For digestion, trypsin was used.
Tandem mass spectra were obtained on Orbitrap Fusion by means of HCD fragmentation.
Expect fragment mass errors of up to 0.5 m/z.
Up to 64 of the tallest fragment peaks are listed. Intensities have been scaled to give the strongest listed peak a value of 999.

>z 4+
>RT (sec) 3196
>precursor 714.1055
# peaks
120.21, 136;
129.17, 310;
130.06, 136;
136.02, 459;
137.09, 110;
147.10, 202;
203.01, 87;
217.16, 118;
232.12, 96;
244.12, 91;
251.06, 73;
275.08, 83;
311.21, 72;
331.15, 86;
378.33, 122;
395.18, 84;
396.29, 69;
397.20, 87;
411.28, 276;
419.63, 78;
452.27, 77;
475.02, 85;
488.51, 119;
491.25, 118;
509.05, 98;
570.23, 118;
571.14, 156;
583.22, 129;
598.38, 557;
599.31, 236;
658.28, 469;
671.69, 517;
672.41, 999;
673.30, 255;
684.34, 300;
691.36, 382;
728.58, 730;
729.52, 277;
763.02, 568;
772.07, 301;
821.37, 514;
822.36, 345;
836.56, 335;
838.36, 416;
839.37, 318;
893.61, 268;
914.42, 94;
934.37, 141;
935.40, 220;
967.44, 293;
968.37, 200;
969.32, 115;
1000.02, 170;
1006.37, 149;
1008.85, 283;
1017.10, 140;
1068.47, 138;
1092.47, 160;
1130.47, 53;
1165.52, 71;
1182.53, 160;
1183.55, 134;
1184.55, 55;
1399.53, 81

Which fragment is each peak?
147.10	y1
275.08	y2
491.25	y4
691.36	y6
838.36	y7
419.63	y7 2+
967.44	y8
1068.47	y9
1182.53	y10
1017.10	y18 2+
244.12	b2
251.06	b5 2+
571.14	b6
684.34	b7
821.37	b8
411.28	b8 2+
488.51	b10 2+
570.23	b11 2+
598.38	b12 2+
671.69	b13 2+
728.58	b14 2+
772.07	b15 2+
836.56	b16 2+
893.61	b17 2+
1165.52	y10-NH3
763.02	b15-H2O 2+
129.17	a1
935.40	b18-NH3 2+ or b18-H2O 2+
136.02	imm Y
822.36	b8 M+1
1183.55	y10 M+1

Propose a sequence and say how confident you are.
RSGAQAIHPGYGFLSENTEFAELCKK (prob. 99%)

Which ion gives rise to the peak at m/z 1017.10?
The peak at m/z 1017.10 belongs to y18 2+, i.e. the last 18 residues (PGYGFLSENTEFAELCKK), charge 2+.

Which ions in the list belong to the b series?
b2, b5, b6, b7, b8, b10, b11, b12, b13, b14, b15, b16 and b17.

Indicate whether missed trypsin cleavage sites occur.
Number missed: 2, directly after R1 and K25.

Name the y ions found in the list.
y1, y2, y4, y6, y7, y8, y9, y10 and y18.